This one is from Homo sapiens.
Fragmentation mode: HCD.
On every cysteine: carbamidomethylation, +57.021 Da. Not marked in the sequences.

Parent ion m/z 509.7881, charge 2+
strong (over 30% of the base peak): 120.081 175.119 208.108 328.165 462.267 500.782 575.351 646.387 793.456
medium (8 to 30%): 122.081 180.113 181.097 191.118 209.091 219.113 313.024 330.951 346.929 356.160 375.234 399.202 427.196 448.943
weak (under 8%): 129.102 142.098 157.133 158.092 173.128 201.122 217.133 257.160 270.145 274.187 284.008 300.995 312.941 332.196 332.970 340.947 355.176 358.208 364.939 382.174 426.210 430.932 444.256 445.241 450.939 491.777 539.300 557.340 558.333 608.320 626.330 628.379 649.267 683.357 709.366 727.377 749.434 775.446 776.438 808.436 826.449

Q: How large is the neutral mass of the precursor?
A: 1017.562 Da, i.e. (m/z − 1.00728) × 2.

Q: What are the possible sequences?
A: QPFALSTVR
Certainty: high, 99%
Next best: none

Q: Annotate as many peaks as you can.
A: 120.081 (immonium F), 158.092 (y1-NH3+), 173.128 (LS-CO internal), 175.119 (y1+), 191.118 (FA-CO internal), 201.122 (LS internal), 208.108 (b2-H2O+), 209.091 (b2-NH3+), 219.113 (FA internal), 257.160 (y2-NH3+), 274.187 (y2+), 332.196 (FAL internal), 355.176 (b3-H2O+), 356.160 (b3-NH3+), 358.208 (y3-NH3+), 375.234 (y3+), 426.210 (b4-H2O+), 427.196 (b4-NH3+), 444.256 (y4-H2O+), 445.241 (y4-NH3+), 462.267 (y4+), 500.782 (precursor-H2O++), 539.300 (b5-H2O+), 557.340 (y5-H2O+), 575.351 (y5+), 626.330 (b6-H2O+), 628.379 (y6-H2O+), 646.387 (y6+), 727.377 (b7-H2O+), 775.446 (y7-H2O+), 793.456 (y7+), 826.449 (b8-H2O+)

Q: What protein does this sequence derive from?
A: Holocytochrome c-type synthase (HCCS, P53701), residues 96 to 104.

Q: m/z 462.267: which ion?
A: The annotation at m/z 462.267 is y4+, which stands for the last 4 residues (STVR), charge 1+.

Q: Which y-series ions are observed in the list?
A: y1, y2, y3, y4, y5, y6 and y7.

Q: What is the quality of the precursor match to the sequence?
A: m/z (calc) = 509.7876; error = +0.9 ppm.